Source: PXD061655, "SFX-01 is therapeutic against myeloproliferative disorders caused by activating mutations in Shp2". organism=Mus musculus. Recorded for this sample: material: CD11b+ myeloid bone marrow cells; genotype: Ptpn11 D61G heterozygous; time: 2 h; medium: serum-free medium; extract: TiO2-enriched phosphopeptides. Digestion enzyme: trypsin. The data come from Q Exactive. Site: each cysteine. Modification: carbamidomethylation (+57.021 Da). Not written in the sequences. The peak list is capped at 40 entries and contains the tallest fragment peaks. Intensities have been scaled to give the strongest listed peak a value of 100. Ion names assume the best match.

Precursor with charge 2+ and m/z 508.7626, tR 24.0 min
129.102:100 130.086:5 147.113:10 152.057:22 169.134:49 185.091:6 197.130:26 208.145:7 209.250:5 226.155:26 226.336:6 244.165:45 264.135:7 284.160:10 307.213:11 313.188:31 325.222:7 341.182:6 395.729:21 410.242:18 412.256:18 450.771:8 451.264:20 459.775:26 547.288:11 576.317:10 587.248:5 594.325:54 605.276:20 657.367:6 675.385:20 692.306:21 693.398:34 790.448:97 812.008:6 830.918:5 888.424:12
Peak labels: y1-H2O at 129.102, y1-NH3 at 130.086, y1 at 147.113, int(PV-CO) at 169.134, int(SP) at 185.091, int(PV) at 197.130, b2-H2O at 208.145, b2 at 226.155, y2 at 244.165, int(PVS) at 284.160, b3-H2O at 307.213, y3-H3PO4 at 313.188, b3 at 325.222, y8-H3PO4++ at 395.729, y4-H3PO4 at 410.242, b4 at 412.256, precursor-H3PO4++ at 459.775, y6-H3PO4 at 594.325, y5 at 605.276, b7-H3PO4 at 675.385, y6 at 692.306, y7-H3PO4 at 693.398, y8-H3PO4 at 790.448, y8 at 888.424
Top hit: KPVSPPS(+79.97)PK (secure, 99%)
Explained intensity: 85% | Source protein: FH1/FH2 domain-containing protein 1 (Fhod1, Q6P9Q4) | Position in protein: 521-529 | Precursor neutral mass: 1015.511 Da | Order not shown by the fragments: P5-S7